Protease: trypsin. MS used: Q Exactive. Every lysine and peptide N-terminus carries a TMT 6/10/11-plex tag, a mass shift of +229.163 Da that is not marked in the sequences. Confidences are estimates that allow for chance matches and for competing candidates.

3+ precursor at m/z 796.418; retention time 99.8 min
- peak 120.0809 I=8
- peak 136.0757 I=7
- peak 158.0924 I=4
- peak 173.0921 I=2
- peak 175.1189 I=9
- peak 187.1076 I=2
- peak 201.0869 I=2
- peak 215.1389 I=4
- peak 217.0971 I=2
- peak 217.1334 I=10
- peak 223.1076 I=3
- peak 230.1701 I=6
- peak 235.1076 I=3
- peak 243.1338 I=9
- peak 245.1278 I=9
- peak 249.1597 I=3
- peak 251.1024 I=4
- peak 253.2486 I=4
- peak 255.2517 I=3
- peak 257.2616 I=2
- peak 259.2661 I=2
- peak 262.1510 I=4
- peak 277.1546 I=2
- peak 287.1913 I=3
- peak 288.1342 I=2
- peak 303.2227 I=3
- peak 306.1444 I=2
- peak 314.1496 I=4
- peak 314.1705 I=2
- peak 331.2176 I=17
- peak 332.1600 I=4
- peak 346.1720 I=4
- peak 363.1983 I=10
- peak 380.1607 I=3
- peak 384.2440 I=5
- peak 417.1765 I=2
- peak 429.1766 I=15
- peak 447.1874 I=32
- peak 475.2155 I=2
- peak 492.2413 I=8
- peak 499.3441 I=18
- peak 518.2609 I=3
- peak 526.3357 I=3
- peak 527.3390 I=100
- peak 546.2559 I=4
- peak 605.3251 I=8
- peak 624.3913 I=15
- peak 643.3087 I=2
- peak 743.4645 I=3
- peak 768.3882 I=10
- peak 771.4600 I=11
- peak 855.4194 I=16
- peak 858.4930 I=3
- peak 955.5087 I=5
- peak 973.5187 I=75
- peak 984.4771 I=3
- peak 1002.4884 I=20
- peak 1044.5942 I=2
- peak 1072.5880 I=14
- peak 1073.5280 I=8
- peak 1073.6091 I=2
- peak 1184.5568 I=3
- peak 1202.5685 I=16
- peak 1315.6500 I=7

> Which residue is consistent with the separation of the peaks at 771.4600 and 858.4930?
Here the gap is 87.0330, a match for serine (S) with its residue mass of 87.0320.

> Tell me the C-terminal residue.
Residue: arginine (R).

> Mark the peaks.
imm. F = 120.0809 | imm. Y = 136.0757 | y1-17 = 158.0924 | internal-EA-28 = 173.0921 | y1 = 175.1189 | internal-EA = 201.0869 | internal-IE-28 = 215.1389 | internal-FS-18 = 217.0971 | internal-PF-28 = 217.1334 | internal-SY-28 = 223.1076 | cleaved tag = 230.1701 | internal-FS = 235.1076 | internal-IE = 243.1338 | internal-PF = 245.1278 | internal-YL-28 = 249.1597 | internal-SY = 251.1024 | y2 = 262.1510 | internal-YL = 277.1546 | internal-AFS-18 = 288.1342 | a1 = 303.2227 | internal-AFS = 306.1444 | internal-PFS-18 = 314.1496 | internal-IEA = 314.1705 | b1 = 331.2176 | internal-PFS = 332.1600 | y3-17 = 346.1720 | y3 = 363.1983 | internal-PFSD = 447.1874 | y4-17 = 475.2155 | y4 = 492.2413 | a3 = 499.3441 | b3 = 527.3390 | internal-PFSDV = 546.2559 | y5 = 605.3251 | b4 = 624.3913 | internal-PVPFSD = 643.3087 | a5 = 743.4645 | y6 = 768.3882 | b5 = 771.4600 | y7 = 855.4194 | b6 = 858.4930 | b7-18 = 955.5087 | b7 = 973.5187 | y8-18 = 984.4771 | y8 = 1002.4884 | a8 = 1044.5942 | b8 = 1072.5880 | y9 = 1073.5280 | y10-18 = 1184.5568 | y10 = 1202.5685 | y11 = 1315.6500

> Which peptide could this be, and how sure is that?
TPVPFSDVIEAFSYLETSR
Certainty: 0.99

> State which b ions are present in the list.
b1, b3, b4, b5, b6, b7 and b8.

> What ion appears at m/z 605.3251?
The ion at m/z 605.3251 is y5, corresponding to the last 5 residues (LETSR), charge 1+.

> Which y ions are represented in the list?
y1, y2, y3, y4, y5, y6, y7, y8, y9, y10 and y11.

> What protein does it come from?
Enoyl reductase (ER) domain-containing protein (KIW84_012628, A0A9D5BI80, Pisum sativum), residues 299 to 317.